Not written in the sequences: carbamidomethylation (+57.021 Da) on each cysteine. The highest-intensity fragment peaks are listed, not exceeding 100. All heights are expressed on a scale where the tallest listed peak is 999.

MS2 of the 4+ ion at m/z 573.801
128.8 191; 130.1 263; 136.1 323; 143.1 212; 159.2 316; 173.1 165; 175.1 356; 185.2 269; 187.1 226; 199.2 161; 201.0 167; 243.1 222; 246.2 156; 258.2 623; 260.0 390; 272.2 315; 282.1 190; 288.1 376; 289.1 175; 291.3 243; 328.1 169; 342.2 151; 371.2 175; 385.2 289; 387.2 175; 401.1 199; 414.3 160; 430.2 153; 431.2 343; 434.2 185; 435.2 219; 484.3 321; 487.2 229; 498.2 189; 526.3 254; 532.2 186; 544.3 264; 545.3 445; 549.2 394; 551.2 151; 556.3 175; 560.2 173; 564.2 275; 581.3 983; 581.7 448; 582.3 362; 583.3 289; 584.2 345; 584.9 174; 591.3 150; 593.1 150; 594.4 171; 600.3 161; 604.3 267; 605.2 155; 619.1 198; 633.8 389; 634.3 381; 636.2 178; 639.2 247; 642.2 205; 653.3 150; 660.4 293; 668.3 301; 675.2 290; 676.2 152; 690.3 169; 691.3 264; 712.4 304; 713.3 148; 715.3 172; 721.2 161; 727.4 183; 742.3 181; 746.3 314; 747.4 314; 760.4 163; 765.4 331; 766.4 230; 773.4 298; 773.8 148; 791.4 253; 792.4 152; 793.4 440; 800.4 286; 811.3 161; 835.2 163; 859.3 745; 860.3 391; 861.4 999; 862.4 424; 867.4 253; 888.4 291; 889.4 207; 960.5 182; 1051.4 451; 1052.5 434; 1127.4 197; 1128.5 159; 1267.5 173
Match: ATEQIKEILSQYDLDKNQR
Confidence in the match: 99%
Mods: none; Elemental formula: C98H162N28O35; Theoretical neutral mass: 2291.1757 Da; Matched intensity: 19%; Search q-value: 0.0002; Species: Trichodesmium erythraeum; Observed mass: 2291.175 Da; Order taken from the database: A1-T2, E3-Q4, S10-Q11, K16-Q18
Fragment annotation: immonium Y 136.1 | b2 173.1 | y1 175.1 | b4 430.2 | b5-NH3 or y8^2+ 526.3 | y4 545.3 | y14^3+ 584.2 | y10^2+ 633.8 | b6-H2O 653.3 | y5 660.4 | y11^2+ 690.3 | y12^2+ 747.4 | b13^2+ 760.4 | y6 773.4 | b7 800.4 | y13^2+ 811.3 | y7 888.4 | y7 iso1 889.4 | y8 1051.4

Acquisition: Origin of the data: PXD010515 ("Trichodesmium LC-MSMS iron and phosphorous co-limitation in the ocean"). The specimen is from Trichodesmium erythraeum IMS101. Cleaved with trypsin. MS instrument: Orbitrap Fusion. Fragments were measured at unit resolution, so match them within 0.5 m/z.